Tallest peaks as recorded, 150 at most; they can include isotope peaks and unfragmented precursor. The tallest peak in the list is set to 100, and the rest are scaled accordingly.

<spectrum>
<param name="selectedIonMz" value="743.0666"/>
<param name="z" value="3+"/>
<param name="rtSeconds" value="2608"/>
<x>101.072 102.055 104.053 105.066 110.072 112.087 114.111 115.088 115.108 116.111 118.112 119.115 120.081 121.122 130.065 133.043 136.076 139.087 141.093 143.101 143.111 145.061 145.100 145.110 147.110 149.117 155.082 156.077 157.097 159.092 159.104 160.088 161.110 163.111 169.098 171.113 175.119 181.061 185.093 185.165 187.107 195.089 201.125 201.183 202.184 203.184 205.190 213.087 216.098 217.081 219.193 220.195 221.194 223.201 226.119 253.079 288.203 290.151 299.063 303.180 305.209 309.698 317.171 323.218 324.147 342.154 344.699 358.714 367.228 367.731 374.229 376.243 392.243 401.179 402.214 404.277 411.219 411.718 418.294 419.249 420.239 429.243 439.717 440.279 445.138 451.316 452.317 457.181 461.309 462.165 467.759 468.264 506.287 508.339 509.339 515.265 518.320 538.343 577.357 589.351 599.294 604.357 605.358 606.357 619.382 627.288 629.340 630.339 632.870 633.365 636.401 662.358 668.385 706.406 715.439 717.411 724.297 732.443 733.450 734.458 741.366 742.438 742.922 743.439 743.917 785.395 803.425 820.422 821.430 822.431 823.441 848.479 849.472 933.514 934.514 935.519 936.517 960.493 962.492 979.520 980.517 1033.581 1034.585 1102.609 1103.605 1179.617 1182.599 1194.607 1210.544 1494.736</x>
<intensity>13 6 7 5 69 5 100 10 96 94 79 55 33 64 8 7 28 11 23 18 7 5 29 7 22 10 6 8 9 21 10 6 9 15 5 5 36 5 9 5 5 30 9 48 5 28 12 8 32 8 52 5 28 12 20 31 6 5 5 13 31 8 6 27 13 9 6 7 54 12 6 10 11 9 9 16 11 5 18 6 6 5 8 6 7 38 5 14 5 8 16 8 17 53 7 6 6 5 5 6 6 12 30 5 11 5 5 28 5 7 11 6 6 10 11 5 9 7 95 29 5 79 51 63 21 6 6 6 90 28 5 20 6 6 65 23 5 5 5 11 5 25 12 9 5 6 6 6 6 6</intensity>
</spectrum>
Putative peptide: [iTRAQ8plex]-SNVTDLVSQMDPQGK[iTRAQ8plex], firm, 99%
Modified residues: an iTRAQ 8-plex tag on the N-terminus and an iTRAQ 8-plex tag on K15 | Theoretical neutral mass: 2226.1776 Da | Mass error: +0.2 ppm | Explained intensity: 46% | Organism: Penaeus vannamei | Measured neutral mass: 2226.178 Da
Explained peaks:
101.072,imm. Q
104.053,imm. M
114.111,reporter ion
115.108,reporter ion
116.111,reporter ion
118.112,reporter ion
119.115,reporter ion
121.122,reporter ion
358.714,y4-NH3 2+
367.228,y4 2+
367.731,y4 2+ iso1
392.243,b1
451.316,y1
452.317,y1 iso1
462.165,internal SQMD
506.287,b2
508.339,y2
509.339,y2 iso1
577.357,a3
605.358,b3
606.357,b3 iso1
636.401,y3
706.406,b4
715.439,y4-H2O
733.450,y4
734.458,y4 iso1
803.425,b5-H2O
821.430,b5
822.431,b5 iso1
823.441,b5 iso2
848.479,y5
934.514,b6
935.519,b6 iso1
936.517,b6 iso2
962.492,y6-NH3
979.520,y6
980.517,y6 iso1
1033.581,b7
1034.585,b7 iso1
1102.609,b8-H2O
1103.605,b8-H2O iso1
1194.607,y8
1494.736,b11

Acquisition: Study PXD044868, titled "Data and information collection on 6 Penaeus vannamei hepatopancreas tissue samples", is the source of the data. The specimen is from Penaeus vannamei. Sample conditions: material: hepatopancreas; treatment: white spot syndrome virus infection; time: 12 h post infection. Cleaved with trypsin. Spectrometer: Q Exactive HF.